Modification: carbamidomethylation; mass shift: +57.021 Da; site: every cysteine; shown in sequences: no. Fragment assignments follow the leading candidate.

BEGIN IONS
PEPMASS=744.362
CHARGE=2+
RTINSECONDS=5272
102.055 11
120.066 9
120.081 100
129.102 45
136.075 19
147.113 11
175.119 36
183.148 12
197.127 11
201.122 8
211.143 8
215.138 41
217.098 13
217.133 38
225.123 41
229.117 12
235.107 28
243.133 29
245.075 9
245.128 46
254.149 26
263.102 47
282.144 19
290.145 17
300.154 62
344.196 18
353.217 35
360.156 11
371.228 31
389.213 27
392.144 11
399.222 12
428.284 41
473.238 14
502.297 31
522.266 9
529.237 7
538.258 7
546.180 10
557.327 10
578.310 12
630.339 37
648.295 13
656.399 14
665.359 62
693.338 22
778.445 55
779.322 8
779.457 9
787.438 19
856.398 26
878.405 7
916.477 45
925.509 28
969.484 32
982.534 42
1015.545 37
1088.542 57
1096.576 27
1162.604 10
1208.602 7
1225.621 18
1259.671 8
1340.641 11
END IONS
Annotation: {"y1": 175.119, "y2": 290.145, "y3": 389.213, "y4": 502.297, "y5": 665.359, "y6": 778.445, "y7": 925.509, "y8": 982.534, "y9": 1096.576, "y10": 1225.621, "y11": 1340.641, "b2": 263.102, "b3": 392.144, "y10-NH3": 1208.602, "b5-NH3": 546.180, "a2": 235.107, "E immonium": 102.055, "F immonium": 120.081, "Y immonium": 136.075}
Peptide candidates:
#1 FDENGFLYIVDR 99%
Molecular formula: C69H98N16O21; Calculated monoisotopic mass: 1486.7092 Da; Bond coverage: 11 of 11; Observed mass: 1486.709 Da; Stretches of unproven order: none

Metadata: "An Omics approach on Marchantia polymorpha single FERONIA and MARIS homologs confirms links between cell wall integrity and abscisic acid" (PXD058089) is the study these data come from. The sample analysed here came from Marchantia polymorpha. The sample: run type: fraction series; material: thallus with rhizoids; pooled conditions: Tak-1, Tak-2, Mpfer-1, Mpmri-1; extract: strong cation exchange fractionation; fraction: SCX fraction 7. enzyme=trypsin. Data were collected with HCD fragmentation on Q Exactive Plus.